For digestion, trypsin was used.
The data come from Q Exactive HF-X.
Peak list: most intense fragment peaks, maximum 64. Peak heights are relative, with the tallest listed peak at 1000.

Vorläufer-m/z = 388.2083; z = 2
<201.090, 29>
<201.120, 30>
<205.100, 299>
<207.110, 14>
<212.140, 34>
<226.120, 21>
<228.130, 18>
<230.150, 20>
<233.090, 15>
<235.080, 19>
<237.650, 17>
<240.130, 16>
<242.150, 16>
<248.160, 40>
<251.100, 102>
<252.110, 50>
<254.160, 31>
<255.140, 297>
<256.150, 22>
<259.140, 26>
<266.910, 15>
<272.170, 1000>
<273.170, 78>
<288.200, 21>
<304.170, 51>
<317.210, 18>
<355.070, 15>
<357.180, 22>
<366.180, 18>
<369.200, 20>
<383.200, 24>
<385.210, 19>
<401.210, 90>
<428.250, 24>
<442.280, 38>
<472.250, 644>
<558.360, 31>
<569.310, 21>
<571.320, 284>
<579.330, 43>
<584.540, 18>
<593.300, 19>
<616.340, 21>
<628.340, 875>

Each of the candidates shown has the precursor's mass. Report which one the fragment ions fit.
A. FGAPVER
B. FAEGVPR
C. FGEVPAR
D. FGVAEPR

Selected: D, FGVAEPR.

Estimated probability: 0.99
Peaks accounted for:
205.100 b2+
254.160 y2-H2O+
272.170 y2+
304.170 b3+
383.200 y3-H2O+
401.210 y3+
472.250 y4+
571.320 y5+
628.340 y6+